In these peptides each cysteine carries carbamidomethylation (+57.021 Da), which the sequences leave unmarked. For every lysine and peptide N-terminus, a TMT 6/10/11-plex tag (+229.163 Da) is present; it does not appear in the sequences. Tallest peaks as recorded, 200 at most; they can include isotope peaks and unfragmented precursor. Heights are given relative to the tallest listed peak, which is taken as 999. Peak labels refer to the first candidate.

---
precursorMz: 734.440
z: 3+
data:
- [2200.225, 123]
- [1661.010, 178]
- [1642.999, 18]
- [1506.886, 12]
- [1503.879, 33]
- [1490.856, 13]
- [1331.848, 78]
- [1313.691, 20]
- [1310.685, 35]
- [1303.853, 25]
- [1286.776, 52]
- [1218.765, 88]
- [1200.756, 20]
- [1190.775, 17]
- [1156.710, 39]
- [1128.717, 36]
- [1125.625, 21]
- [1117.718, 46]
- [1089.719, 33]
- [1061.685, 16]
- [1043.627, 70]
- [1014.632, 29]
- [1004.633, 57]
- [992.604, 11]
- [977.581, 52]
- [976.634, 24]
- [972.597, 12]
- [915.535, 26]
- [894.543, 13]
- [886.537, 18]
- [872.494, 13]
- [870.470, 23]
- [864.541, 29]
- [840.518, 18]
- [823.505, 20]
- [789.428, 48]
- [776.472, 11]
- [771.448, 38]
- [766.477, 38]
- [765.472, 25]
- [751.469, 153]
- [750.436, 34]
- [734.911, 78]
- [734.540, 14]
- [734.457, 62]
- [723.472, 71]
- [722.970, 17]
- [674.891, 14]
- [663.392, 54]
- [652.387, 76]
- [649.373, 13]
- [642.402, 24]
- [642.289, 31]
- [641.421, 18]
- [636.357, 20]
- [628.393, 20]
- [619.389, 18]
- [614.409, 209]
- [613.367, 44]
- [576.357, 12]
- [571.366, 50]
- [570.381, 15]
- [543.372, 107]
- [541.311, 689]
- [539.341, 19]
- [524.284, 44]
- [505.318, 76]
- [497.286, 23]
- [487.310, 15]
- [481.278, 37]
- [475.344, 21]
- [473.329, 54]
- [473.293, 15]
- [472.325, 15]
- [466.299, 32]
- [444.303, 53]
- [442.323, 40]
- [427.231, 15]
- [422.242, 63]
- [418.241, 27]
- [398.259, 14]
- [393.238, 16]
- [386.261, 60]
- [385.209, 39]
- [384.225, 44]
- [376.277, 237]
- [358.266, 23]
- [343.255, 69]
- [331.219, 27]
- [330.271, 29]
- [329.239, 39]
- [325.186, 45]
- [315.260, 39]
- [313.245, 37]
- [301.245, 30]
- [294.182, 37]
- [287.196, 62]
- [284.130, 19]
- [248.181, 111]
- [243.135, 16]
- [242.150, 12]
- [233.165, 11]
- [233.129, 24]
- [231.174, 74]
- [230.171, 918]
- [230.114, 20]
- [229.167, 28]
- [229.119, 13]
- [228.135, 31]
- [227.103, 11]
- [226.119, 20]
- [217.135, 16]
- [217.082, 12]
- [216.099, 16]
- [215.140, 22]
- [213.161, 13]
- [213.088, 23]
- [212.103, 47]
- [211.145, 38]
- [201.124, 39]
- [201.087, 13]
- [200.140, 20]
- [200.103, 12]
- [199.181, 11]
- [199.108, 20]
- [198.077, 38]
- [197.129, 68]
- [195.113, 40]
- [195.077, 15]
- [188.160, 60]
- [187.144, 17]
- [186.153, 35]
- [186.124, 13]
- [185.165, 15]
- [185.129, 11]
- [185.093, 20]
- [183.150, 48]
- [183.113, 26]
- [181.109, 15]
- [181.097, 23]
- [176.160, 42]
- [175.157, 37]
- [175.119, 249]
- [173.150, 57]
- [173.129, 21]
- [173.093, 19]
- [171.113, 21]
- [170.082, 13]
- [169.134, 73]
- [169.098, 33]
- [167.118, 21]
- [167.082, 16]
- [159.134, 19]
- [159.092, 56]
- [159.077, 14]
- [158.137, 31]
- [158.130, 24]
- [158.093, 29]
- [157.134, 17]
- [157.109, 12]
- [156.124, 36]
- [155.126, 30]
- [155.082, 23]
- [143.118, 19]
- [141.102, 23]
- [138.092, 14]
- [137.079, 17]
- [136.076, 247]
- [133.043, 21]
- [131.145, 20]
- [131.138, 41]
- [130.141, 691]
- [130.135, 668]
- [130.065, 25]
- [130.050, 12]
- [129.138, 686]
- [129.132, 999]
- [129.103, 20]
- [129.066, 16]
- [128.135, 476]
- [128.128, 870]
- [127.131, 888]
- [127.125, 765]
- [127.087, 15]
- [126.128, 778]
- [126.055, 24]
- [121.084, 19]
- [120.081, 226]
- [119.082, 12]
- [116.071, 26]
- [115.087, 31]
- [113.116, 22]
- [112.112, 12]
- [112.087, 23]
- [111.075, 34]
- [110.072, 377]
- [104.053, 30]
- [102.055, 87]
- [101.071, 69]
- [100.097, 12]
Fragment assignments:
| m/z | ion |
|---|---|
| 129.132 | tag reporter |
| 230.171 | tag ion |
| 127.131 | tag reporter |
| 128.128 | tag reporter |
| 126.128 | tag reporter |
| 127.125 | tag reporter |
| 130.141 | tag reporter |
| 541.311 | y5 |
| 129.138 | tag reporter |
| 130.135 | tag reporter |
| 128.135 | tag reporter |
| 175.119 | y1 |
| 120.081 | immonium F |
| 1661.010 | b11 |
| 1218.765 | b7 |
| 1331.848 | b8 |
| 231.174 | tag ion isotope |
| 287.196 | b1 |
| 386.261 | b2 |
| 1004.633 | b5 |
| 1117.718 | b6 |
| 524.284 | y5-NH3 |
| 131.138 | tag reporter |
| 1089.719 | a6 |
| 158.093 | y1-NH3 |
| 1303.853 | a8 |
| 976.634 | a5 |
| 358.266 | a2 |
| 870.470 | y8 |
| 112.087 | immonium R-NH3 |
| 1200.756 | b7-H2O |
| 131.145 | tag reporter |
| 121.084 | immonium F isotope |
| 1642.999 | b11-H2O |
| 722.970 | b9++ |
| 1190.775 | a7 |
| 427.231 | y4-NH3 |
| 157.109 | y1-H2O |
Candidates, best first:
1. GVFNKLTLLTDPPTAR - 99%
Modified residues: only the fixed ones
Formula: C95[13C]8H171N23[15N]2O27
Calculated mass: 2200.2985 Da
Bonds covered: 9 of 15
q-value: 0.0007
Species: Homo sapiens
Order not fixed by the main ion series: F3-K5, T10-D11, P12-A15

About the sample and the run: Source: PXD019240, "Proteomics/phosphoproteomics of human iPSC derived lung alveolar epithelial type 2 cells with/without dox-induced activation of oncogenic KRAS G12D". Sample species: Homo sapiens. Conditions of this sample: strain: iPSC line with NKX2-1 GFP and SFTPC tdTomato reporters; material: iPSC-derived alveolar epithelial type 2 cells; genotype: doxycycline-inducible KRAS G12D in AAVS1; extract: whole proteome; tmt mix: doxycycline vs vehicle. Cleavage enzyme: trypsin. Note that the instrument was Q Exactive HF-X. The software merged each recognised isotope cluster into one peak at charge 1.